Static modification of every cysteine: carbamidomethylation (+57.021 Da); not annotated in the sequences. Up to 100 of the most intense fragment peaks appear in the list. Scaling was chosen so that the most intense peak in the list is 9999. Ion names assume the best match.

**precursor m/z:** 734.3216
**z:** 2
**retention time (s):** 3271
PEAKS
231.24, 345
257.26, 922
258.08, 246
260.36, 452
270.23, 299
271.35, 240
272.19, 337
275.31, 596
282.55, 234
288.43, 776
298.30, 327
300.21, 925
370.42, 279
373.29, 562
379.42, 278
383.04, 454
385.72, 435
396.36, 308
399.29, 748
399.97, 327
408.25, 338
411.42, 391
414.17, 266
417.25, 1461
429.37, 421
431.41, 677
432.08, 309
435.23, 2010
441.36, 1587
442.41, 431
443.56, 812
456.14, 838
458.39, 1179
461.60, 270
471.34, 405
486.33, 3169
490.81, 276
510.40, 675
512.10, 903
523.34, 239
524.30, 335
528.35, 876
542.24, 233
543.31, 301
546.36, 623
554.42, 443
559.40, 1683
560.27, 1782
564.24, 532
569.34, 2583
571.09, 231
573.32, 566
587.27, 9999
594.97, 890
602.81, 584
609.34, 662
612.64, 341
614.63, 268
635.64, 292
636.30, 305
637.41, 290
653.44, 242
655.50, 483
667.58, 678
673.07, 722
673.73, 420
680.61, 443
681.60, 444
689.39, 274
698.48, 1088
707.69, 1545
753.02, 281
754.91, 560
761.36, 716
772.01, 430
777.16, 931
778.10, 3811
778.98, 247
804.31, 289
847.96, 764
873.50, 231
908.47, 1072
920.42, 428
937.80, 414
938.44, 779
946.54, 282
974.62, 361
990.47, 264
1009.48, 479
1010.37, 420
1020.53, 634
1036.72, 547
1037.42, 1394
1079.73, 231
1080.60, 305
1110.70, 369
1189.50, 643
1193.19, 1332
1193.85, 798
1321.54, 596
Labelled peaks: y2 +QQ 275.31, y5 +EGV 560.27, y7 +AF 778.10, y8 +C 938.44, y10 +AA 1080.60, b8 908.47, b9 +E 1037.42, y2-H2O 257.26, y4-NH3 414.17, y5-H2O 542.24, y5-NH3 543.31, y6-H2O 689.39, y8-H2O 920.42, b2-NH3 272.19, b4-H2O 441.36, b5-H2O 512.10, b4-H2O iso1 442.41, y7 iso1 778.98
Match: QCVAACAFEGVQQ (99%)
Precursor error: +0.3 ppm
Explained intensity: 21%
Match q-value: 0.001
Observed mass: 1466.629 Da
Specificity: one end was not made by the enzyme

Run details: Material from Sus scrofa domesticus was analysed. Sample details: strain: Pietrain; material: ejaculated spermatozoa; health: mature fertile; fraction: gel band 19; extract: SDS extraction, SDS-PAGE in-gel tryptic digest. The protease here was trypsin. Acquisition details: instrument LTQ Orbitrap Velos, fragmentation CID. Fragments were measured at unit resolution, so match them within 0.5 m/z.